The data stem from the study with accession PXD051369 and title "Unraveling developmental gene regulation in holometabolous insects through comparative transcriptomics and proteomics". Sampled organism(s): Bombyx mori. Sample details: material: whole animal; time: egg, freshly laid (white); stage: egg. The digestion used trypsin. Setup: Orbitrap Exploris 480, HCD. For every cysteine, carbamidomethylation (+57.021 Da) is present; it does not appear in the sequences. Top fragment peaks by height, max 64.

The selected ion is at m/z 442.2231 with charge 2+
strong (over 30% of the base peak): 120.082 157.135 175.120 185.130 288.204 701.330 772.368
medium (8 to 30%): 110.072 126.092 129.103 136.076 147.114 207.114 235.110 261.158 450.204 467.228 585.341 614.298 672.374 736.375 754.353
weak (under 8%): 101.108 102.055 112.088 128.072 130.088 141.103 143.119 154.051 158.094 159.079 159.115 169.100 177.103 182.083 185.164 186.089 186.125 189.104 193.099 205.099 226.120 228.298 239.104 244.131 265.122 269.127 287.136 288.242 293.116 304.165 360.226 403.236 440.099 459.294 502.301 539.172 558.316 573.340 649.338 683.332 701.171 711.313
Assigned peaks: y1 (175.120), y2 (288.204), y3 (403.236), y4 (502.301), y5 (649.338), y6 (736.375), b2 (235.110), y1-NH3 (158.094), y5-CH4SO (585.341), y6-CH4SO (672.374), a2 (207.114), Imm-R-NH3 (112.088), Imm-F (120.082)
Top hit: FSM[Oxidation]VDIR (very strong)
Mods: oxidation on M3 | Elemental formula: C38H62N10O12S | Precursor error: +5.3 ppm | Share of listed intensity explained: 29% | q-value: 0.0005 | Source protein: Small ribosomal subunit protein uS9 (RpS16, Q5UAM6)